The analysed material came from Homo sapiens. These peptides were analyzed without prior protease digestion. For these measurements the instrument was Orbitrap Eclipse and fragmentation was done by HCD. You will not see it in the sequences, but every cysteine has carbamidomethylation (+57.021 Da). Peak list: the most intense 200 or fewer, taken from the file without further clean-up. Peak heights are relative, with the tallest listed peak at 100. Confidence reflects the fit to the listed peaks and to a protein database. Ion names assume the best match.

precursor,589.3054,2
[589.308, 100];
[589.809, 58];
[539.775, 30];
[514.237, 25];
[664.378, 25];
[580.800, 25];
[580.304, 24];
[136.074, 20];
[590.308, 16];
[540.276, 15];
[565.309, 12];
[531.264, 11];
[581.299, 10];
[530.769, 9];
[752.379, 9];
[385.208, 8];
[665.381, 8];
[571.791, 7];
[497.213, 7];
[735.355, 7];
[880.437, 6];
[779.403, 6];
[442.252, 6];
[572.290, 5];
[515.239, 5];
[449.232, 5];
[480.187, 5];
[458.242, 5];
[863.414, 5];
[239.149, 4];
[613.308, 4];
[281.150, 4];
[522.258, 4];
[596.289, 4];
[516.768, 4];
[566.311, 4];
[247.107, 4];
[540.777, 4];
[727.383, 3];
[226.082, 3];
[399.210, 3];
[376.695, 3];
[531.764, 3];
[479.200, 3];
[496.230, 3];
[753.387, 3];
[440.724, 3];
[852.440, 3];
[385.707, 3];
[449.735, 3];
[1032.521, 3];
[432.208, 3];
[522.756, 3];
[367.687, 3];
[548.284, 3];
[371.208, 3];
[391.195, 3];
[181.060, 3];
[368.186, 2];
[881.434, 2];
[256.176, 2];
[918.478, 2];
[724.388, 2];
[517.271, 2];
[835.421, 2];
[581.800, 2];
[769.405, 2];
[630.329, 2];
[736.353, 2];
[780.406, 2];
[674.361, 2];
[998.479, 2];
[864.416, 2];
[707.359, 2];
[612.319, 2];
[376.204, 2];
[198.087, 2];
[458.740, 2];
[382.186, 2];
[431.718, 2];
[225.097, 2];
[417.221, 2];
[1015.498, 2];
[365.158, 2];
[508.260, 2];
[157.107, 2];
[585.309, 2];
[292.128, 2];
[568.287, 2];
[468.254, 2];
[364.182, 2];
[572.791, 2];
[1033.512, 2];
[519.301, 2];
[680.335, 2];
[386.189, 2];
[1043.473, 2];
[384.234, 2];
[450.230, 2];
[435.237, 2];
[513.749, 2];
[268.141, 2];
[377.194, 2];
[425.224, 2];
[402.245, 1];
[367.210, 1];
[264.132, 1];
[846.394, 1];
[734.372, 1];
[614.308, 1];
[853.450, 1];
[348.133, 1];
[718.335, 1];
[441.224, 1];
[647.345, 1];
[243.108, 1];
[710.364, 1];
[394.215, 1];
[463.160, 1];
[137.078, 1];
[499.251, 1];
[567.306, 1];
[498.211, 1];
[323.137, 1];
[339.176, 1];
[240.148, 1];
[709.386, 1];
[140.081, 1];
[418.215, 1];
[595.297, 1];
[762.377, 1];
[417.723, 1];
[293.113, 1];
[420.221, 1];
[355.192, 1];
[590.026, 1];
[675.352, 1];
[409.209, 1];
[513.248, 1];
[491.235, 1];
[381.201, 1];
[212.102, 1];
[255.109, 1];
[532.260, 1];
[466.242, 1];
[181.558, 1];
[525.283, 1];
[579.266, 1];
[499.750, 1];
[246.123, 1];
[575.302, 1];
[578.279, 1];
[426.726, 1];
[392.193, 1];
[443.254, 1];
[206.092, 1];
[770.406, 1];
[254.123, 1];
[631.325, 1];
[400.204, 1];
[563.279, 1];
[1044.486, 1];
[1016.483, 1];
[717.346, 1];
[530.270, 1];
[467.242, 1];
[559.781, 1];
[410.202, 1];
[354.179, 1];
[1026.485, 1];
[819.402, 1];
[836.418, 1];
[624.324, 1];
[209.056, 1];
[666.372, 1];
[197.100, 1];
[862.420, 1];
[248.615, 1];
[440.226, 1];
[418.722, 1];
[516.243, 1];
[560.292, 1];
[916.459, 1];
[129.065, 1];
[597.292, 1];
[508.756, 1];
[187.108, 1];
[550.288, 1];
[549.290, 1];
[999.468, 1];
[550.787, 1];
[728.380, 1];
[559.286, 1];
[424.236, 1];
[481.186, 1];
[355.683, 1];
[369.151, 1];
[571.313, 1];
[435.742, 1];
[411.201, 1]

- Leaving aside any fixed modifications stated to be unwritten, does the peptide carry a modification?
  No, none to report.

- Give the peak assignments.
  y2 281.150 | y3 409.209 | y4 565.309 | y5 664.378 | y6 779.403 | y7^2 468.254 | y8^2 525.283 | b2 243.108 | b3 399.210 | b4 514.237 | b5 613.308 | b6 769.405 | b6^2 385.208 | b7^2 449.232 | b8^2 530.769 | y3-H2O 391.195 | y4-NH3 548.284 | y5-NH3 647.345 | y6-NH3 762.377 | y7-NH3 918.478 | y8-NH3 1032.521 | y8-NH3^2 516.768 | b2-H2O 225.097 | b2-NH3 226.082 | b3-H2O 381.201 | b3-NH3 382.186 | b4-H2O 496.230 | b4-NH3 497.213 | b4-H2O^2 248.615 | b5-H2O 595.297 | b6-NH3 752.379 | b6-H2O^2 376.204 | b6-NH3^2 376.695 | b7-NH3 880.437 | b7-H2O^2 440.226 | b7-NH3^2 440.724 | b8-NH3^2 522.258 | a5 585.309 | precursor-H2O^2 580.304 | precursor-NH3^2 580.800 | precursor^2 589.308 | internal-VR 256.176 | internal-QY-CO 264.132 | internal-QY 292.128 | internal-VRQ 384.234 | immonium Y 136.074 | immonium Y M+1 137.078 | b6-NH3^2 M+1 377.194 | b6^2 M+1 385.707 | b7-NH3^2 M+1 441.224 | b7^2 M+1 449.735 | b4 M+1 515.239 | b4 M+2 516.243 | y8-NH3^2 M+1 517.271 | b8-NH3^2 M+1 522.756 | y4-NH3 M+1 549.290 | y4 M+1 566.311 | precursor-NH3^2 M+1 581.299 | precursor-NH3^2 M+2 581.800 | precursor^2 M+1 589.809 | precursor^2 M+2 590.308 | b5 M+1 614.308 | y5 M+1 665.381 | b6-NH3 M+1 753.387 | b6 M+1 770.406 | y6 M+1 780.406 | b7-NH3 M+1 881.434

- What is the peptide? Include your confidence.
  QNRDVRQYV
Certainty: almost certain

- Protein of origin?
  Lysozyme C (LYZ, P61626), residues 135 to 143.

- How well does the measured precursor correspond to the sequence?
  Theoretical m/z 589.3073; mass error -3.2 ppm.